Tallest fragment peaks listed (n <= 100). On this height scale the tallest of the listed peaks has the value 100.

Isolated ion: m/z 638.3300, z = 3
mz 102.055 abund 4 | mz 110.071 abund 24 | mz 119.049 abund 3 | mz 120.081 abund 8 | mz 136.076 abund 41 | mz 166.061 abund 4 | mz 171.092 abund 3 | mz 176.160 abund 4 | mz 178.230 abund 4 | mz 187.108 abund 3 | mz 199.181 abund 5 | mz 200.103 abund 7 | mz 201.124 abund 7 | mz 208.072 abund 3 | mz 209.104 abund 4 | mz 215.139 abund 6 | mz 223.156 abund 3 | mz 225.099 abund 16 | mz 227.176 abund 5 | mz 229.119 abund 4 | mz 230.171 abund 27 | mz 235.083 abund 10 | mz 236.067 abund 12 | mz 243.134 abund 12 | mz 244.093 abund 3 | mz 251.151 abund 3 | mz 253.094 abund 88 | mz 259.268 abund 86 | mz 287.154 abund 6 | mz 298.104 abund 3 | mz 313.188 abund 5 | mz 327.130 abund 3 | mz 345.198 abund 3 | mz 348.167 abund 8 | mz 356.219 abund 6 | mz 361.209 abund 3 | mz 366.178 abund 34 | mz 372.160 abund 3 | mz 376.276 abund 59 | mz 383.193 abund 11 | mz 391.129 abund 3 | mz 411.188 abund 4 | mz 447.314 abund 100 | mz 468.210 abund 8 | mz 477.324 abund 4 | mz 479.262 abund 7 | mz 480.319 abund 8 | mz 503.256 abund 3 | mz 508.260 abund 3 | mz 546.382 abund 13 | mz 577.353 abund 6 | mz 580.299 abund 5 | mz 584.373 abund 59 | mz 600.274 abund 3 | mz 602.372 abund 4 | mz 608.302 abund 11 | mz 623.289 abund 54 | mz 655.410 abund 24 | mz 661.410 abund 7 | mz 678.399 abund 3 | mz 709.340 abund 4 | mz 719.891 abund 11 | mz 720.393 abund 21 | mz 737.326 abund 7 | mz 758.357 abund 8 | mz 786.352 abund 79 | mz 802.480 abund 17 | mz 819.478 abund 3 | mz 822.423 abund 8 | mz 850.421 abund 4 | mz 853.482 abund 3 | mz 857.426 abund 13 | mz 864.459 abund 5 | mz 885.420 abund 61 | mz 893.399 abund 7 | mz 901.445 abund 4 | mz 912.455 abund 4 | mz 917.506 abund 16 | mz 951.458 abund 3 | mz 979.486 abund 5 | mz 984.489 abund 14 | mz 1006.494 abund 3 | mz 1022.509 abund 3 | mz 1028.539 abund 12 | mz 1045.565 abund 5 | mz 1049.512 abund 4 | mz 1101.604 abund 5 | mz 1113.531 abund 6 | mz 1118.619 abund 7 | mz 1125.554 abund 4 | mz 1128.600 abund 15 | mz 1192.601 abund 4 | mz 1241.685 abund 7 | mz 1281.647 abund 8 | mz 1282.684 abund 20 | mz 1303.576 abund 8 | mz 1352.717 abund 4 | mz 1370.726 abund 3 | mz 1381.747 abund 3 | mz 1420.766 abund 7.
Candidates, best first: {"DHLLELM[+15.9949]QDFAHAK[+229.1629]": "very high, 99%"}
Chemical formula: C82[13C]4H134N21[15N]O25S | Cleavages seen: 12 of 13 | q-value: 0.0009 | Protein's organism: Bacillus subtilis | Precursor neutral mass: 1911.968 Da | Stretches of unproven order: D1-H2
Fragment assignments: immonium E (102.06) | immonium H (110.07) | immonium F (120.08) | a2 (225.10) | tag ion (230.17) | b2-H2O (235.08) | b2 (253.09) | b3-H2O (348.17) | int LLE (356.22) | b3 (366.18) | y1 (376.28) | int M[+15.9949]QD (391.13) | y2 (447.31) | b4 (479.26) | int LELM[+15.9949] (503.26) | y3 (584.37) | b5 (608.30) | y4 (655.41) | y5 (802.48) | b7-H2O (850.42) | y6 (917.51) | y7-NH3 (1028.54) | y7 (1045.57) | y8-CH4SO (1128.60) | y8 (1192.60) | y9-CH4SO (1241.69) | y10-CH4SO (1370.73)

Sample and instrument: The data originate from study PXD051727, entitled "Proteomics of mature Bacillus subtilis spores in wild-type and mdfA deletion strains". The specimen is from Bacillus subtilis PY79. Sample conditions: strain: PY79; material: mature spores; extract: high pH reversed-phase peptide fraction; fraction: 2. For digestion, trypsin was used. The instrument was Orbitrap Fusion.